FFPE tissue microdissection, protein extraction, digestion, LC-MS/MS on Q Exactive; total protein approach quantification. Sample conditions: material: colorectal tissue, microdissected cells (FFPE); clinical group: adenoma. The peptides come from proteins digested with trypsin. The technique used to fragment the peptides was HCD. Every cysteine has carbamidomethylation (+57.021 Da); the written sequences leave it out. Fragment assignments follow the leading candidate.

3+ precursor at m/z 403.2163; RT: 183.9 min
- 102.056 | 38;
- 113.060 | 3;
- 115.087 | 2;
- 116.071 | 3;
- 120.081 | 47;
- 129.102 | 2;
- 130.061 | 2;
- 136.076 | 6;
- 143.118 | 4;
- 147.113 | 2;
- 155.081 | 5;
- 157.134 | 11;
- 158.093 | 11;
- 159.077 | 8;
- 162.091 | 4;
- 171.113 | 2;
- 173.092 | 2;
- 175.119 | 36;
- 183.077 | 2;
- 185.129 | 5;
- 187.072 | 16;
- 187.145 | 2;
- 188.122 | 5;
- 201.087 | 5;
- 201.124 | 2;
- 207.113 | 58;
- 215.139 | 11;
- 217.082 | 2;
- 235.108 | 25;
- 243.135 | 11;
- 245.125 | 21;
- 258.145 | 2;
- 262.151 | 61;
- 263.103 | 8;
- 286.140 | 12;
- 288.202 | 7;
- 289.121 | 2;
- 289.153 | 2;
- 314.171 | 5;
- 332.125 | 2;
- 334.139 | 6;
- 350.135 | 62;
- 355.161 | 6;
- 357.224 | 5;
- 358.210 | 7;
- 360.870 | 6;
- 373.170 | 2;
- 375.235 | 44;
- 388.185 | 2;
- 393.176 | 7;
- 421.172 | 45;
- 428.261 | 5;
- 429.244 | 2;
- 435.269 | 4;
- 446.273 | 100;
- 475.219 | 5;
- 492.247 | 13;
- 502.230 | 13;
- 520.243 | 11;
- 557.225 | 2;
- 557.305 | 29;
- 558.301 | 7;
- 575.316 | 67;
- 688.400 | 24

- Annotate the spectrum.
  102.056  imm. E
120.081  imm. F
143.118  AV-CO internal
157.134  AL-CO internal
158.093  y1-NH3
159.077  DA-CO internal
171.113  AV internal
173.092  EA-CO internal
175.119  y1
183.077  EA-H2O internal
185.129  AL internal
187.072  DA internal
188.122  y3^2
201.087  EA internal
201.124  LS internal
207.113  a2
215.139  LE-CO internal
235.108  b2
243.135  LE internal
245.125  y2-NH3
262.151  y2
263.103  FD internal
286.140  DAV internal
314.171  LEA internal
332.125  b3-H2O
334.139  FDA internal
350.135  b3
357.224  y3-H2O
358.210  y3-NH3
375.235  y3
393.176  a4
421.172  b4
428.261  y4-H2O
429.244  y4-NH3
446.273  y4
492.247  a5
502.230  b5-H2O
520.243  b5
557.305  y5-H2O
575.316  y5
688.400  y6

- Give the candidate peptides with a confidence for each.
  SFDAVLEALSR
Conf.: near certain, 99%

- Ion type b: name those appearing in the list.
  b2, b3, b4 and b5.

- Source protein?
  Coiled-coil and C2 domain-containing protein 1A (CC2D1A, Q6P1N0), residues 292 to 302.

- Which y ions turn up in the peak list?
  y1, y2, y3, y4, y5 and y6.